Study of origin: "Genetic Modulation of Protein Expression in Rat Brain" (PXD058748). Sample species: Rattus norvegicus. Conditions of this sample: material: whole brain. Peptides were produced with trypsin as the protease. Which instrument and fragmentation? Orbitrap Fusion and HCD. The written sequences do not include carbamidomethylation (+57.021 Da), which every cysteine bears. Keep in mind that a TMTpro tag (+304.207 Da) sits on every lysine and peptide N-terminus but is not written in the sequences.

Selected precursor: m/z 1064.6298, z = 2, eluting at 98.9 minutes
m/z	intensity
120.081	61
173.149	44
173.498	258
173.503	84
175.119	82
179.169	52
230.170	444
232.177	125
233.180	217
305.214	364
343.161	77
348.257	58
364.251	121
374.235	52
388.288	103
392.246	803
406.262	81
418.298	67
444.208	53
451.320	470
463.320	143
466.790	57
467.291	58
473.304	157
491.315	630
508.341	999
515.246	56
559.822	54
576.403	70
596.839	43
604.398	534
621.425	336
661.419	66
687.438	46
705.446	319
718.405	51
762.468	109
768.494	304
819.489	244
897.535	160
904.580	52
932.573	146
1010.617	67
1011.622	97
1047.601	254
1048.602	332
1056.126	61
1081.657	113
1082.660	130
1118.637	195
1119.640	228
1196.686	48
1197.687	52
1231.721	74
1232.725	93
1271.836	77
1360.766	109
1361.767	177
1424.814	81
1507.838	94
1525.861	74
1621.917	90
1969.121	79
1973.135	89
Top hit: SVLTGGLDALEFIGK
Assignment confidence: firm
Elemental formula: C85[13C]14H164N18[15N]4O28 | Calculated monoisotopic mass: 2127.2437 Da | Error: +0.7 ppm | Matched intensity: 75% | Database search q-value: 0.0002
Explained peaks: 120.081 imm(F); 305.214 cleaved tag; 343.161 int(GGLD); 364.251 a1; 392.246 b1; 451.320 y1; 463.320 a2; 473.304 b2-18; 491.315 b2; 508.341 y2; 576.403 a3; 604.398 b3; 621.425 y3; 687.438 b4-18; 705.446 b4; 762.468 b5; 768.494 y4; 819.489 b6; 897.535 y5; 904.580 a7; 932.573 b7; 1010.617 y6; 1047.601 b8; 1048.602 b8 iso1; 1081.657 y7; 1082.660 y7 iso1; 1118.637 b9; 1119.640 b9 iso1; 1196.686 y8; 1197.687 y8 iso1; 1231.721 b10; 1232.725 b10 iso1; 1360.766 b11; 1361.767 b11 iso1; 1507.838 b12